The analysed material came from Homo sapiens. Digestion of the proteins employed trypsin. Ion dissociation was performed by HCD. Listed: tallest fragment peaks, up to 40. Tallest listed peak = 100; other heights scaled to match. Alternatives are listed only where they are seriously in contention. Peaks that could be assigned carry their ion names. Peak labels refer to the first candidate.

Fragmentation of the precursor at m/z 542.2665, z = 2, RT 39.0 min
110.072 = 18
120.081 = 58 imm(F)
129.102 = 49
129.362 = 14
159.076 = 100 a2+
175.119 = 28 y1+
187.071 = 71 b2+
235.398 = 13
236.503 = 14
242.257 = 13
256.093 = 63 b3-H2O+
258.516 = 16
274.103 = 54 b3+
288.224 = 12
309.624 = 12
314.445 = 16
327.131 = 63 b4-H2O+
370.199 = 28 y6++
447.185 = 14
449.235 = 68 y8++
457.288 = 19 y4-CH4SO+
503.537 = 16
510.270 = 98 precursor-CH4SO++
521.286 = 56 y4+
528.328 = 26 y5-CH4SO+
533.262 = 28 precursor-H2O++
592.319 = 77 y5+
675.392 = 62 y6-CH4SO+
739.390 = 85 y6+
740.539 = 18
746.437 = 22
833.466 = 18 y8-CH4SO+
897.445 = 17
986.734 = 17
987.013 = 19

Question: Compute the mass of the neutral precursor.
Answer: 1082.518 Da, which is the difference m/z − 1.00728 multiplied by 2.

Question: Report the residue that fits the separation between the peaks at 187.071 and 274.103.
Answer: The spacing comes out at 87.032. That corresponds to serine (S), residue mass 87.032.

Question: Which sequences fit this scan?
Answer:
#1 DASAFAAKM[+15.9949]R (99%)

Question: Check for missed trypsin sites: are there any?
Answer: The sequence shows 1: after K8.

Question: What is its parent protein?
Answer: Peroxisomal membrane protein 2 (PXMP2, Q9NR77), residues 136 to 145.

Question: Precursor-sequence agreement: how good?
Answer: Computed m/z 542.2662, giving +0.5 ppm error.

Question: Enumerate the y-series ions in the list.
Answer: y1, y4, y5, y6 and y8.